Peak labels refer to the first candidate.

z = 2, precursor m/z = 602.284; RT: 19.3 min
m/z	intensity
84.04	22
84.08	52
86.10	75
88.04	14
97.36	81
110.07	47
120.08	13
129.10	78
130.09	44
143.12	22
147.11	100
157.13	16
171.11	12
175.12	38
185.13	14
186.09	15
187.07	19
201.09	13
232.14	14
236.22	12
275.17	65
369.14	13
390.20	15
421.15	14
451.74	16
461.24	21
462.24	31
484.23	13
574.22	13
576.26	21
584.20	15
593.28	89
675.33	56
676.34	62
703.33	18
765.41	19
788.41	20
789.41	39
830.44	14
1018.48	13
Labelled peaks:
84.04 → Imm-E-H2O
84.08 → Imm-K-NH3
86.10 → Imm-L/I
88.04 → Imm-D
110.07 → Imm-H
129.10 → y1-H2O
130.09 → y1-NH3
147.11 → y1
187.07 → b2
275.17 → y3
390.20 → y4
421.15 → b4-H2O
451.74 → y8^2
584.20 → b5-H2O
593.28 → p-H2O^2
765.41 → y7
Best match: EGDHYVIDGAK
Estimated confidence: confident
Elemental formula: C52H78N14O19; Calculated monoisotopic mass: 1202.5568 Da; Matched intensity: 54%; Bonds covered: 6 of 10; Source protein: 3-sulfinopropanoyl-CoA desulfinase (Pden_2906, A1B646); Position in protein: 142-152; Protein's organism: Paracoccus denitrificans; Order not fixed by the main ion series: E1-G2, Y5-I7, G9-A10

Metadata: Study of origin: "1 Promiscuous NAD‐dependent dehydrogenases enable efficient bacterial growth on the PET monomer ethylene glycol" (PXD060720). The origin of the sample is Paracoccus denitrificans SD1. Digestion protease: trypsin. These are HCD spectra acquired on Orbitrap Exploris 480.